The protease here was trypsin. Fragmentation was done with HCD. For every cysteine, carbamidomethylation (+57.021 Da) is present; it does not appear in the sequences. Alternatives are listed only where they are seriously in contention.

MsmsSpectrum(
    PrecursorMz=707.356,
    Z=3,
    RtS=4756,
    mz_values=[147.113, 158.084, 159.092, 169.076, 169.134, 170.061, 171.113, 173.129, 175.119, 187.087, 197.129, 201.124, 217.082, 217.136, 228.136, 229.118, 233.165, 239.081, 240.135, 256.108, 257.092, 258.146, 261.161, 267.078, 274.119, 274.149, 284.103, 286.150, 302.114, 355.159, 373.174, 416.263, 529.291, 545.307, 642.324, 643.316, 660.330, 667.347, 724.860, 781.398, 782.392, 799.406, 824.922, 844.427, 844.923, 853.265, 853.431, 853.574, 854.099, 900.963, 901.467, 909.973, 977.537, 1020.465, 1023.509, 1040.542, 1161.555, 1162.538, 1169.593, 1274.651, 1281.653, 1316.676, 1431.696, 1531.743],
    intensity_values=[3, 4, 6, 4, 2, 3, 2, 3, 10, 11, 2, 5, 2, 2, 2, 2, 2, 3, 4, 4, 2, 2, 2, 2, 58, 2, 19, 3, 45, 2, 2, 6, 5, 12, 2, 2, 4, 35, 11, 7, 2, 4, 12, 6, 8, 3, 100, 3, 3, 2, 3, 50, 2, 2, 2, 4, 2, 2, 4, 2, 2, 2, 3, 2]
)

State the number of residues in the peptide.
17 amino acid residues.

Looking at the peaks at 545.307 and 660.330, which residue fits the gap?
They sit 115.023 apart, and that matches aspartate (D) (residue mass 115.027).

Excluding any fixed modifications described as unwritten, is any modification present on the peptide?
The answer is no.

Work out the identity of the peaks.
{"175.119": "y1 +R", "416.263": "y3 +LQ", "545.307": "y4 +E", "660.330": "y5 +D", "529.291": "y8²⁺ +QLR", "667.347": "y10²⁺ +FE", "724.860": "y11²⁺ +D", "781.398": "y12²⁺ +L", "824.922": "y13²⁺ +S", "853.431": "y14²⁺ +G", "909.973": "y15²⁺ +I", "302.114": "b2 +DW", "286.150": "y2-NH3", "642.324": "y5-H2O", "799.406": "y6-NH3", "1040.542": "y8-NH3", "1169.593": "y9-NH3", "1431.696": "y11-NH3", "844.427": "y14-H2O²⁺", "844.923": "y14-NH3²⁺", "900.963": "y15-H2O²⁺", "901.467": "y15-NH3²⁺", "284.103": "b2-H2O", "274.119": "a2", "171.113": "int IG", "173.129": "int SL-CO", "201.124": "int SL", "229.118": "int LD", "240.135": "int IGS-H2O", "258.146": "int IGS", "373.174": "int GSLD", "159.092": "imm. W"}

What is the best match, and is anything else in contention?
DWIGSLDFEQLRDELQR
Confidence: very strong, 99%

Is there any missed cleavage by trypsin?
Number missed: 1, directly after R12.

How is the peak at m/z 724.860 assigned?
m/z 724.860 = y11²⁺; the last 11 residues (DFEQLRDELQR), charge 2+.